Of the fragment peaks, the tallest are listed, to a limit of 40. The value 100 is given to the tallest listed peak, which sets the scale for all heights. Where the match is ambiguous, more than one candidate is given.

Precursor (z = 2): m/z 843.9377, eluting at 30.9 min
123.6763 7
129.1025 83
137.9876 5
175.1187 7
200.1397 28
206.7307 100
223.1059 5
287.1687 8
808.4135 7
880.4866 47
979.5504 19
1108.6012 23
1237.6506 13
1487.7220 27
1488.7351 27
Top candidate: AKSYEEVGYATVLTR (almost certain)
Monoisotopic mass: 1685.8625 Da
Matched intensity: 51%
Measured neutral mass: 1685.861 Da
Stretches of unproven order: G8-T14
Fragment matches: 880.49 y8; 200.14 b2; 1488.74 y13 13C; 1487.72 y13; 1108.60 y10; 979.55 y9; 1237.65 y11; 287.17 b3; 175.12 y1; 808.41 y14^2

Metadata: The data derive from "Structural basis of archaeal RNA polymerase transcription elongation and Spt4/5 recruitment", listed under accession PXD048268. Organism of origin: Pyrococcus furiosus. The sample: strain: HisOnly; material: His-tag affinity eluate from cell lysate; genotype: plasmid expressing 6xHis-tag only; treatment: pulldown bait: His-tag only (control); time: 12 hours growth; medium: half-strength SME with yeast extract, peptone, pyruvate; setting: 95 °C, anaerobic. Protease: trypsin. The instrument was Q Exactive HF.